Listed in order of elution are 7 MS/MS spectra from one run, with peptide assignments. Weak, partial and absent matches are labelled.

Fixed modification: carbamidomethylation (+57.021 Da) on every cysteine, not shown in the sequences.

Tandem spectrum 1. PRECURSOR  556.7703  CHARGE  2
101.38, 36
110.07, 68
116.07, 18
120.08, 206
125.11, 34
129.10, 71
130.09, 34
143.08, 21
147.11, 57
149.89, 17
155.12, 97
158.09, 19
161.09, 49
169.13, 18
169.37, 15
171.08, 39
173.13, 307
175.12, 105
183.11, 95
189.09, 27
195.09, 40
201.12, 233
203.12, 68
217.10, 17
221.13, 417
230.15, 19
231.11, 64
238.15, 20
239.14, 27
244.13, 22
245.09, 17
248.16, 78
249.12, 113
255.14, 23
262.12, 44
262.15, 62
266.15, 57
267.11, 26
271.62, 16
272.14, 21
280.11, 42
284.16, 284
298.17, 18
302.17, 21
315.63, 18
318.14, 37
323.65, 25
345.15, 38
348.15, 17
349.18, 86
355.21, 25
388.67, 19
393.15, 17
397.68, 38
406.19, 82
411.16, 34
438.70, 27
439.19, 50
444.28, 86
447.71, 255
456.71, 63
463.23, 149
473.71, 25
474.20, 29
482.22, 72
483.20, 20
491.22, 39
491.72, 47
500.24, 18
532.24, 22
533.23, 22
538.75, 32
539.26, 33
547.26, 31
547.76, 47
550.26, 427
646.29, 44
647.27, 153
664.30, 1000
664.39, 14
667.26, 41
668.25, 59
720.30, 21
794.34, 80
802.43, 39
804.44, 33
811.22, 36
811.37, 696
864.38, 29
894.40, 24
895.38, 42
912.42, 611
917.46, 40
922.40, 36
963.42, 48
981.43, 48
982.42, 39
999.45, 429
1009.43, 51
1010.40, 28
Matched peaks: 175.12 -> y1 +R, 262.15 -> y2 +S, 349.18 -> y3 +S, 463.23 -> y4 +N, 550.26 -> y5 +S, 664.30 -> y6 +N, 811.37 -> y7 +F, 406.19 -> y7^2+, 912.42 -> y8 +T, 456.71 -> y8^2+, 999.45 -> y9 +S, 201.12 -> b2 +LS, 302.17 -> b3 +T, 158.09 -> y1-NH3, 532.24 -> y5-H2O, 533.23 -> y5-NH3, 646.29 -> y6-H2O, 647.27 -> y6-NH3, 323.65 -> y6-H2O^2+, 794.34 -> y7-NH3, 397.68 -> y7-NH3^2+, 894.40 -> y8-H2O, 895.38 -> y8-NH3, 447.71 -> y8-H2O^2+, 981.43 -> y9-H2O, 982.42 -> y9-NH3, 491.22 -> y9-H2O^2+, 491.72 -> y9-NH3^2+, 183.11 -> b2-H2O, 284.16 -> b3-H2O, 173.13 -> a2, 547.76 -> prec-H2O^2+, 161.09 -> internal ST-CO, 171.08 -> internal ST-H2O, 189.09 -> internal ST, 221.13 -> internal TF-CO, 231.11 -> internal TF-H2O, 249.12 -> internal TF, 262.12 -> internal FN, 120.08 -> immonium F
Match: LSTFNSNSSR (prob. 99%)
Mass error: +0.2 ppm | Observed mass: 1111.526 Da

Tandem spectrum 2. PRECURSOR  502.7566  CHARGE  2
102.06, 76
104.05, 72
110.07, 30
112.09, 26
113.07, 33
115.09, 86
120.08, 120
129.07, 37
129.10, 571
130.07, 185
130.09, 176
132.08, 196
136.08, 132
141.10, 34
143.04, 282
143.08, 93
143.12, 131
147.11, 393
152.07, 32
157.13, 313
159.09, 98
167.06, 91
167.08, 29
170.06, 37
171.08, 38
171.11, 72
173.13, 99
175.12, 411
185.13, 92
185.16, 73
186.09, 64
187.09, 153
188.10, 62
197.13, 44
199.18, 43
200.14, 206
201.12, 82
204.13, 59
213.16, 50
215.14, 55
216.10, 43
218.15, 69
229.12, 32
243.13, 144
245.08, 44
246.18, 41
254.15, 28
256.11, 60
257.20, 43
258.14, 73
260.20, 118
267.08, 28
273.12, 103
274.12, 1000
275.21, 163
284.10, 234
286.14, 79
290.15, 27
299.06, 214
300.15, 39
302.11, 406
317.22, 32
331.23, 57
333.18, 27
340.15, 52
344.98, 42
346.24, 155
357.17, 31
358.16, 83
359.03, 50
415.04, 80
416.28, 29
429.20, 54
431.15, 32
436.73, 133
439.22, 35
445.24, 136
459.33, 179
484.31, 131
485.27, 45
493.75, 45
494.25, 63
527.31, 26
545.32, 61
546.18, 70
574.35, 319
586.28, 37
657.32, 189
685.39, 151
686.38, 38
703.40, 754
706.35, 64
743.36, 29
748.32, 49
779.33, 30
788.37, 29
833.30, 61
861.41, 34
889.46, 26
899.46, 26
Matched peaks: 147.11 -> y1 +K, 275.21 -> y2 +K, 346.24 -> y3 +A, 459.33 -> y4 +I, 574.35 -> y5 +D, 703.40 -> y6 +E, 445.24 -> y7^2+ +W, 302.11 -> b2 +DW, 431.15 -> b3 +E, 546.18 -> b4 +D, 129.10 -> y1-H2O, 130.09 -> y1-NH3, 257.20 -> y2-H2O, 685.39 -> y6-H2O, 686.38 -> y6-NH3, 436.73 -> y7-NH3^2+, 284.10 -> b2-H2O, 274.12 -> a2, 493.75 -> prec-H2O^2+, 494.25 -> prec-NH3^2+, 157.13 -> internal IA-CO, 185.13 -> internal IA, 200.14 -> internal AK, 201.12 -> internal DI-CO, 229.12 -> internal DI, 245.08 -> internal ED, 300.15 -> internal DIA, 340.15 -> internal EDI-H2O, 358.16 -> internal EDI, 429.20 -> internal EDIA, 102.06 -> immonium E, 159.09 -> immonium W
Match: DWEDIAKK (prob. 99%)
Mass error: +1.2 ppm | Taxon: Marchantia polymorpha | Observed mass: 1003.499 Da

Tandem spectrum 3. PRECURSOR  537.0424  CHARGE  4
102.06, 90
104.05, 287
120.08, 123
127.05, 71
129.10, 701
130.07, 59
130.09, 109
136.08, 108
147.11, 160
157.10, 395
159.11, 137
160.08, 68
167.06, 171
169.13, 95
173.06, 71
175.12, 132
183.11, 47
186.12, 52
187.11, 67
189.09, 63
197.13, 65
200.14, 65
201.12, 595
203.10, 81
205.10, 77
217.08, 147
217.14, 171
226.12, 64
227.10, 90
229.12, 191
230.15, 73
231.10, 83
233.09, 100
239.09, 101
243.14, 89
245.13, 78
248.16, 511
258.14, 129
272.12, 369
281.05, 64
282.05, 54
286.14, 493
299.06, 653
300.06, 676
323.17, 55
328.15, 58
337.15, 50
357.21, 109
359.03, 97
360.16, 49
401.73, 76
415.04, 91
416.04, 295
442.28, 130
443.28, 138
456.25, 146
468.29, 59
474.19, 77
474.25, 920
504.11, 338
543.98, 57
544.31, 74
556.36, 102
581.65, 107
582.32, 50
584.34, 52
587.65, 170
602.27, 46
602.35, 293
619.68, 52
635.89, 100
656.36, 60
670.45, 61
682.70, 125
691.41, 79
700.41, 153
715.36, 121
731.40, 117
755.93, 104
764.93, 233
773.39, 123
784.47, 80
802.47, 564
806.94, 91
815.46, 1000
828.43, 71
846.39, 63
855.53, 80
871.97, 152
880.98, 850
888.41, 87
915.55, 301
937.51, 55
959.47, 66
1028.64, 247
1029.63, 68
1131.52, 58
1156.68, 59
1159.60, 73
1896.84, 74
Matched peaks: 147.11 -> y1 +K, 248.16 -> y2 +T, 474.25 -> y4 +PE, 602.35 -> y5 +K, 802.47 -> y7 +TV, 401.73 -> y7^2+, 915.55 -> y8 +I, 1028.64 -> y9 +L, 635.89 -> y11^2+ +NK, 700.41 -> y12^2+ +E, 764.93 -> y13^2+ +E, 815.46 -> y14^2+ +T, 543.98 -> y14^3+, 880.98 -> y15^2+ +M, 587.65 -> y15^3+, 937.51 -> y16^2+ +I, 682.70 -> y18^3+ +GD, 157.10 -> b2 +VG, 272.12 -> b3 +D, 130.09 -> y1-NH3, 230.15 -> y2-H2O, 456.25 -> y4-H2O, 229.12 -> y4-NH3^2+, 584.34 -> y5-H2O, 691.41 -> y12-H2O^2+, 755.93 -> y13-H2O^2+, 806.94 -> y14-NH3^2+, 871.97 -> y15-H2O^2+, 129.10 -> a2, 173.06 -> internal GD, 183.11 -> internal TV-H2O, 201.12 -> internal TV, 203.10 -> internal TE-CO, 205.10 -> internal MT-CO, 217.14 -> internal IM-CO, 227.10 -> internal PE, 231.10 -> internal TE, 233.09 -> internal MT, 243.14 -> internal NK, 245.13 -> internal IM, 286.14 -> internal GDI, 328.15 -> internal PET, 360.16 -> internal DIM, 102.06 -> immonium E, 104.05 -> immonium M, 544.31 -> y14^3+ iso1
Match: VGDIMTEENKLITVKPETK (prob. 99%)
Mass error: +0.3 ppm | Taxon: Marchantia polymorpha | Observed mass: 2144.140 Da

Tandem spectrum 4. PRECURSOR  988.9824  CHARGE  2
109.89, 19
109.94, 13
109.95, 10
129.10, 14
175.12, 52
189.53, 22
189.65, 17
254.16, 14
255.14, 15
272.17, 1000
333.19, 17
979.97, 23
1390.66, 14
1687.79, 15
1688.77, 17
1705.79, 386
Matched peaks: 175.12 -> y1 +R, 272.17 -> y2 +P, 1705.79 -> b15, 254.16 -> y2-H2O, 255.14 -> y2-NH3, 1687.79 -> b15-H2O, 1688.77 -> b15-NH3, 979.97 -> prec-H2O^2+
Match: EAIIEEVAEGYRETDPR (prob. 60%)
Observed mass: 1975.950 Da

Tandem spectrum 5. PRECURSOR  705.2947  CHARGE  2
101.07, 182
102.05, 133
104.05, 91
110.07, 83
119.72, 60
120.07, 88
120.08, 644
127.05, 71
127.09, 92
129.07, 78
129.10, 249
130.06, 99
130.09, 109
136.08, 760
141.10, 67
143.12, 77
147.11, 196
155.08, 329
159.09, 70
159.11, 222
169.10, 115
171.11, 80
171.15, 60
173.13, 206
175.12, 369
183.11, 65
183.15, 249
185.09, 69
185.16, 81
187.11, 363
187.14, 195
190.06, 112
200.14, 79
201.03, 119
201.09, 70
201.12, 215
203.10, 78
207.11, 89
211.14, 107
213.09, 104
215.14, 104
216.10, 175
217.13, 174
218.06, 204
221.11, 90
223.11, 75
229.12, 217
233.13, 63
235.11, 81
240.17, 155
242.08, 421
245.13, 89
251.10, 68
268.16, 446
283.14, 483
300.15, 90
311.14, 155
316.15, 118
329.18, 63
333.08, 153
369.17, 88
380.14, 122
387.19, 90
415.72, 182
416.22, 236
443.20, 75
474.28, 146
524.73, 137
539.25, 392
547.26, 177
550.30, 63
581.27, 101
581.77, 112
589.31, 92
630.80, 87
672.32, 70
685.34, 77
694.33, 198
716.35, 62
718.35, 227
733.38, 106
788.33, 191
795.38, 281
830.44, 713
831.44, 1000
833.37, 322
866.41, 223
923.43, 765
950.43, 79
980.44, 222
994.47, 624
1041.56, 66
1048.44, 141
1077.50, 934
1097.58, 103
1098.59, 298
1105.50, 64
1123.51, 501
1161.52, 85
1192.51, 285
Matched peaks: 175.12 -> y1 +R, 474.28 -> y3 +LW, 589.31 -> y4 +D, 718.35 -> y5 +E, 833.37 -> y6 +D, 980.44 -> y7 +F, 1077.50 -> y8 +P, 539.25 -> y8^2+, 1192.51 -> y9 +D, 218.06 -> b2 +GC, 333.08 -> b3 +D, 190.06 -> a2, 102.05 -> immonium E, 120.08 -> immonium F, 159.09 -> immonium W
Match: GCDPFDEDLWR (prob. 99%)
Mass error: +2.2 ppm | Taxon: Marchantia polymorpha | Observed mass: 1408.575 Da

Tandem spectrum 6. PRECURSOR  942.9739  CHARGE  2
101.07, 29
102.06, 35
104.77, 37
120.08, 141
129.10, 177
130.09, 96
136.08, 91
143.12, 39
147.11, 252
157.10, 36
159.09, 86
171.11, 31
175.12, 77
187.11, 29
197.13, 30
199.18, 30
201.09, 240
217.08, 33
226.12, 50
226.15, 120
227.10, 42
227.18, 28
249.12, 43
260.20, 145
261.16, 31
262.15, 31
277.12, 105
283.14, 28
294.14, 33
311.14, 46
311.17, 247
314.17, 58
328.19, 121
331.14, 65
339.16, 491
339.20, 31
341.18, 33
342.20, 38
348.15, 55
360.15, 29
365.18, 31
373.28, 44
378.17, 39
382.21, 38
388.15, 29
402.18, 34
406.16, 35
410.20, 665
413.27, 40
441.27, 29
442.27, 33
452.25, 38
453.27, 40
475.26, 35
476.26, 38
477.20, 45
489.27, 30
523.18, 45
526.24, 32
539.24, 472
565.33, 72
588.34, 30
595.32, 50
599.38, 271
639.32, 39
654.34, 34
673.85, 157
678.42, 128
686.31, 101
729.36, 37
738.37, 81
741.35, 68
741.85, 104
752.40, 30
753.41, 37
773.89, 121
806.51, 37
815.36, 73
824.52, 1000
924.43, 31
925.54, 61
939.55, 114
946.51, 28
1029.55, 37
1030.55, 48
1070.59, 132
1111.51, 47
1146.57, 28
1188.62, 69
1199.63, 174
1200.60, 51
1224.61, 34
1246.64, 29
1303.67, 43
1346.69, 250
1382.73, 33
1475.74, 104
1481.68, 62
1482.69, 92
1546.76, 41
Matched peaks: 147.11 -> y1 +K, 260.20 -> y2 +L, 373.28 -> y3 +I, 599.38 -> y5 +PE, 824.52 -> y7 +PK, 939.55 -> y8 +D, 1070.59 -> y9 +M, 1199.63 -> y10 +E, 1346.69 -> y11 +F, 673.85 -> y11^2+, 1475.74 -> y12 +E, 738.37 -> y12^2+, 1546.76 -> y13 +A, 773.89 -> y13^2+, 339.16 -> b3 +[-17.0265]-QNI, 410.20 -> b4 +A, 539.24 -> b5 +E, 686.31 -> b6 +F, 815.36 -> b7 +E, 129.10 -> y1-H2O, 130.09 -> y1-NH3, 806.51 -> y7-H2O, 729.36 -> y12-H2O^2+, 311.17 -> a3, 382.21 -> a4, 199.18 -> internal IL-CO, 201.09 -> internal AE, 226.15 -> internal PK, 227.10 -> internal PE, 227.18 -> internal IL, 249.12 -> internal EF-CO, 277.12 -> internal EF, 314.17 -> internal IAE, 341.18 -> internal DPK, 348.15 -> internal AEF, 388.15 -> internal EFE-H2O, 406.16 -> internal EFE, 452.25 -> internal PKPE, 453.27 -> internal PEIL, 477.20 -> internal AEFE, 523.18 -> internal FEMD, 565.33 -> internal PKPEI, 101.07 -> immonium Q, 102.06 -> immonium E, 120.08 -> immonium F
Match: [-17.0265]-QNIAEFEMDPKPEILK (prob. 99%)
Mass error: -0.3 ppm | Taxon: Marchantia polymorpha | Observed mass: 1883.933 Da

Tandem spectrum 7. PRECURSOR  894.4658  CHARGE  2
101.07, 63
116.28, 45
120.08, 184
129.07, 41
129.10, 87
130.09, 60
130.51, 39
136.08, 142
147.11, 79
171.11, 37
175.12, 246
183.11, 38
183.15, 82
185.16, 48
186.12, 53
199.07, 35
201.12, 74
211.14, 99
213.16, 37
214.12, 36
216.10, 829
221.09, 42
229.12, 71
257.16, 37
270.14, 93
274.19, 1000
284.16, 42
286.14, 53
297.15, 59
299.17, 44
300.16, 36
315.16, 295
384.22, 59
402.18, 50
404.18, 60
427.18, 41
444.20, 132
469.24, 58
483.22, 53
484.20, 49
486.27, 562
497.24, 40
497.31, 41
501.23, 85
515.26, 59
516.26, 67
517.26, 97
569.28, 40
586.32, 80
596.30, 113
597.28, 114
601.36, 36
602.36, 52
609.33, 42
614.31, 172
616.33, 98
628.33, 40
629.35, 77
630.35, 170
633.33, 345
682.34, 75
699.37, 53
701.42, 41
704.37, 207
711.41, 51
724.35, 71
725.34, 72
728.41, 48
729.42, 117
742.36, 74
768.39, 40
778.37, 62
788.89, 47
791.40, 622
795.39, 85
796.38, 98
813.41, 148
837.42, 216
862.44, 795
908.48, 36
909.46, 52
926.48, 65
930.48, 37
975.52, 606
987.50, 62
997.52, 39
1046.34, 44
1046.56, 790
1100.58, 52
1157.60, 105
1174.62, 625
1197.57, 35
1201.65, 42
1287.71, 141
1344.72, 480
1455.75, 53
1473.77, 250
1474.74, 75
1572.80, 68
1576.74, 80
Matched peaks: 175.12 -> y1 +R, 274.19 -> y2 +V, 486.27 -> y4 +PD, 633.33 -> y5 +F, 704.37 -> y6 +A, 791.40 -> y7 +S, 862.44 -> y8 +A, 975.52 -> y9 +L, 1046.56 -> y10 +A, 1174.62 -> y11 +Q, 1344.72 -> y13 +GL, 1473.77 -> y14 +E, 216.10 -> b2 +TN, 315.16 -> b3 +V, 444.20 -> b4 +E, 501.23 -> b5 +G, 614.31 -> b6 +L, 742.36 -> b7 +Q, 813.41 -> b8 +A, 926.48 -> b9 +L, 997.52 -> b10 +A, 257.16 -> y2-NH3, 469.24 -> y4-NH3, 1455.75 -> y14-H2O, 199.07 -> b2-NH3, 297.15 -> b3-H2O, 427.18 -> b4-NH3, 483.22 -> b5-H2O, 484.20 -> b5-NH3, 596.30 -> b6-H2O, 597.28 -> b6-NH3, 724.35 -> b7-H2O, 725.34 -> b7-NH3, 796.38 -> b8-NH3, 908.48 -> b9-H2O, 909.46 -> b9-NH3, 586.32 -> a6, 171.11 -> internal GL, 186.12 -> internal NV-CO, 201.12 -> internal VE-CO, 214.12 -> internal NV, 229.12 -> internal VE, 286.14 -> internal VEG, 299.17 -> internal GLQ, 300.16 -> internal EGL, 384.22 -> internal QALA, 101.07 -> immonium Q, 120.08 -> immonium F
Match: TNVEGLQALASAFPDVR (prob. 99%)
Mass error: -2.4 ppm | Taxon: Marchantia polymorpha | Observed mass: 1786.917 Da

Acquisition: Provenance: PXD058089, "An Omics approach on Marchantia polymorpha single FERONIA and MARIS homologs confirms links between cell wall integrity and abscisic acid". Derived from Marchantia polymorpha. The sample: run type: fraction series; material: thallus with rhizoids; pooled conditions: Tak-1, Tak-2, Mpfer-1, Mpmri-1; extract: strong cation exchange fractionation; fraction: SCX fraction 7. Peptides were produced with trypsin as the protease. Instrument: Q Exactive Plus (fragmentation by HCD).